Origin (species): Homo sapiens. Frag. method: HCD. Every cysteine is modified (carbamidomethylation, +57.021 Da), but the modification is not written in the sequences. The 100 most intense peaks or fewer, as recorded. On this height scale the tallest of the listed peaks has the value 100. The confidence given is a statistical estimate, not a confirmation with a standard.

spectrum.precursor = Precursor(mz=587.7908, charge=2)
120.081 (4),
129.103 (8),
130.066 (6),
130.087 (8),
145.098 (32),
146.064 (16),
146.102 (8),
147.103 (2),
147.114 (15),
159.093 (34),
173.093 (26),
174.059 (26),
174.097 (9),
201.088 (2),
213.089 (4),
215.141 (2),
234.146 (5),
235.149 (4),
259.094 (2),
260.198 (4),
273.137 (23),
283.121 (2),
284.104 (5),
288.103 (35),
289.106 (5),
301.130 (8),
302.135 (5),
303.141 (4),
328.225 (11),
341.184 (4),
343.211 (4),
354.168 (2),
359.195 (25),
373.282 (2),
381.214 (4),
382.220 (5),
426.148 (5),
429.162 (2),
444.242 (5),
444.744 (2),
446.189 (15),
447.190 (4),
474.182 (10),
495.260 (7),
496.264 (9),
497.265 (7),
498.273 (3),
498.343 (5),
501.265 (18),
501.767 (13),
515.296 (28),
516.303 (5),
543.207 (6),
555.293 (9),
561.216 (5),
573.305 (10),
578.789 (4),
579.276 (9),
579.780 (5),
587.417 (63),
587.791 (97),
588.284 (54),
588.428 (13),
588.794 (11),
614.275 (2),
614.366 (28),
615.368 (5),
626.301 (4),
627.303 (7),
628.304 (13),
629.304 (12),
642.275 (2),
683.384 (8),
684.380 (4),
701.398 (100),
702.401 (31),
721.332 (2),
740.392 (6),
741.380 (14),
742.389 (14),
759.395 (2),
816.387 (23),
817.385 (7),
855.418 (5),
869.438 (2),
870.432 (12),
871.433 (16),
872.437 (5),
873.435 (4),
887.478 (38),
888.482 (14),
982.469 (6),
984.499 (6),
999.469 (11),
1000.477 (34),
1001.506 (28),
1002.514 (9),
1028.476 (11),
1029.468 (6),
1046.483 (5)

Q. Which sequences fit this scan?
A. [Acetyl]-MNWSVRPDK, 99%

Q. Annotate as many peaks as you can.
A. y_6 701.398 | precursor²⁺ 587.791 | y_7 887.478 | b_2 288.103 | a_8 1000.477 | imm W 159.093 | y_6+i 702.401 | y_5 614.366 | y_4 515.296 | b_1 174.059 | y_3 359.195 | b_6 816.387 | NW-CO internal 273.137 | y_8²⁺ 501.265 | a_1 146.064 | y_1 147.114 | a_3 446.189 | y_7+i 888.482 | y_8²⁺+i 501.767 | b_8 1028.476 | b_3 474.182 | precursor-NH3²⁺ 579.276 | y_6-H2O 683.384 | y_1-NH3 130.087 | y_1-H2O 129.103 | NW internal 301.130 | b_6+i 817.385 | y_8-NH3 984.499 | b_4-H2O 543.207 | y_7²⁺ 444.242 | y_5+i 615.368 | precursor-NH3²⁺+i 579.780 | y_4+i 516.303 | b_4 561.216 | b_2+i 289.106 | y_3-H2O 341.184 | a_3+i 447.190 | SVR internal 343.211 | precursor-H2O²⁺ 578.789 | PD internal 213.089 | y_7²⁺+i 444.744 | b_5-H2O 642.275

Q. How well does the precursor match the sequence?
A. With a calculated m/z of 587.7873, the error comes to +5.9 ppm.